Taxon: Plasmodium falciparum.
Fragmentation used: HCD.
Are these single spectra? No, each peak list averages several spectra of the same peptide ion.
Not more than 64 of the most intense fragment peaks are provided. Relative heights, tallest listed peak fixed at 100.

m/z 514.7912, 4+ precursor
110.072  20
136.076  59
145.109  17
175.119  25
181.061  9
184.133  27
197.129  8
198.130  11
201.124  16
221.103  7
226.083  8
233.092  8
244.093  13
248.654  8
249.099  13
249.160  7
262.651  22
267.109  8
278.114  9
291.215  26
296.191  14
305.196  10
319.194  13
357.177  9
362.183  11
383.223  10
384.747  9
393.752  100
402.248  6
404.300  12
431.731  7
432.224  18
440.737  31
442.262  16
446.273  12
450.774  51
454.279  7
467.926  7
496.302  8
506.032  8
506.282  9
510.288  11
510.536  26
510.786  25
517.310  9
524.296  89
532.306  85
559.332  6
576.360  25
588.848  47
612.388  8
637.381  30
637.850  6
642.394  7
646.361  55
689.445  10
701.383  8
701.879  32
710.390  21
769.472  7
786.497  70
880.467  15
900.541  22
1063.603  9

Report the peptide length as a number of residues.
Its length is 14 residues.

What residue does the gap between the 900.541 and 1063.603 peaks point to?
The two peaks differ by 163.062; this matches tyrosine (Y), residue mass 163.063.

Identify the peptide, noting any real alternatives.
(itraq4)-IHELQDIYNPIK(itraq4)ER
Est. probability: 99%

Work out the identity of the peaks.
y5++ = 393.752 | b3+ = 524.296 | y7++ = 532.306 | y5+ = 786.497 | immonium Y = 136.076 | y9++ = 646.361 | y6++ = 450.774 | y8++ = 588.848 | y10-NH3++ = 701.879 | b6++ = 440.737 | b4+ = 637.381 | precursor-NH3++++ = 510.536 | precursor-NH3++++ isotope = 510.786 | y1+ = 175.119 | y3+ = 576.360 | y6+ = 900.541 | b3++ = 262.651 | y10++ = 710.390 | immonium H = 110.072 | b6-NH3++ = 432.224 | intact tag = 145.109 | y6-NH3++ = 442.262 | b6+ = 880.467 | int HE-H2O = 249.099 | int QD = 244.093 | b4++ = 319.194 | b2++ = 198.130 | precursor-H2O++++ = 510.288 | y4+ = 689.445 | b5++ = 383.223 | int LQD = 357.177 | y7+ = 1063.603 | y5-H2O++ = 384.747 | b3-H2O+ = 506.282 | int YN = 278.114 | int PIK(itraq4)E = 612.388 | int HE = 267.109 | y10-H2O++ = 701.383 | a3+ = 496.302 | b6-H2O++ = 431.731 | y5-NH3+ = 769.472 | int K(itraq4)E = 402.248 | y9-NH3++ = 637.850 | y3-NH3+ = 559.332

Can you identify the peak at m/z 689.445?
The peak at m/z 689.445 comes from y4+, that is, the last 4 residues (IKER), charge 1+.